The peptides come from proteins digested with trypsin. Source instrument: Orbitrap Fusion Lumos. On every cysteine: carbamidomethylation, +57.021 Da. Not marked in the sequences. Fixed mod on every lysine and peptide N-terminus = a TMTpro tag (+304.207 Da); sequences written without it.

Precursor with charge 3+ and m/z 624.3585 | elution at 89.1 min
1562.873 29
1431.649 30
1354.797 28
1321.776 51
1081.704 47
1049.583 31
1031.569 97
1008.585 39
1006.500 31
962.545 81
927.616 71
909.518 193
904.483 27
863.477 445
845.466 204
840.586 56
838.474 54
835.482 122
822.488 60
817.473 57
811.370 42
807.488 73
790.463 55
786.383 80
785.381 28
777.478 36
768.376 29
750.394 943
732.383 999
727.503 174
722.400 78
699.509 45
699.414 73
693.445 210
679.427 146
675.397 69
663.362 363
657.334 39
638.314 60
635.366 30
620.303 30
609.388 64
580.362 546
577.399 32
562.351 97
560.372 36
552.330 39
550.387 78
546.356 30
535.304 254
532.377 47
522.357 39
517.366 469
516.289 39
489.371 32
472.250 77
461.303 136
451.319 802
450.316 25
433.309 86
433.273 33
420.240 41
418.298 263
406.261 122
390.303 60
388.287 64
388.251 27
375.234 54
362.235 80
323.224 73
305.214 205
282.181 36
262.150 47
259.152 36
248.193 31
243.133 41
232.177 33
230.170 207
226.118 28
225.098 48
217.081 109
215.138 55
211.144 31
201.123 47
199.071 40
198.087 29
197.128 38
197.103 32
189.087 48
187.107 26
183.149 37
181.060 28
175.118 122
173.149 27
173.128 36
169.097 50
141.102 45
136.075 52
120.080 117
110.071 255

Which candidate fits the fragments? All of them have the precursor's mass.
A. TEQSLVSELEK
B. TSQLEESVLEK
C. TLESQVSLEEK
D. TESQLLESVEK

Option: A; peptide: TEQSLVSELEK. Matched b and y ions stand at 13 for A, 6 for B, 9 for C and 8 for D.

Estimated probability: 0.99
Ions assigned: 451.319 -> y(1), 580.362 -> y(2), 693.445 -> y(3), 822.488 -> y(4), 909.518 -> y(5), 1008.585 -> y(6), 406.261 -> b(1), 535.304 -> b(2), 663.362 -> b(3), 750.394 -> b(4), 863.477 -> b(5), 962.545 -> b(6), 1049.583 -> b(7), 433.309 -> y(1)-H2O, 562.351 -> y(2)-H2O, 552.330 -> y(7)-H2O^2, 732.383 -> b(4)-H2O, 845.466 -> b(5)-H2O, 1031.569 -> b(7)-H2O, 635.366 -> a(3), 722.400 -> a(4), 835.482 -> a(5), 169.097 -> internal-VS-H2O, 173.128 -> internal-SL-CO, 187.107 -> internal-VS, 189.087 -> internal-SE-CO, 199.071 -> internal-SE-H2O, 201.123 -> internal-SL, 215.138 -> internal-EL-CO, 217.081 -> internal-SE, 243.133 -> internal-EL, 305.214 -> cleaved tag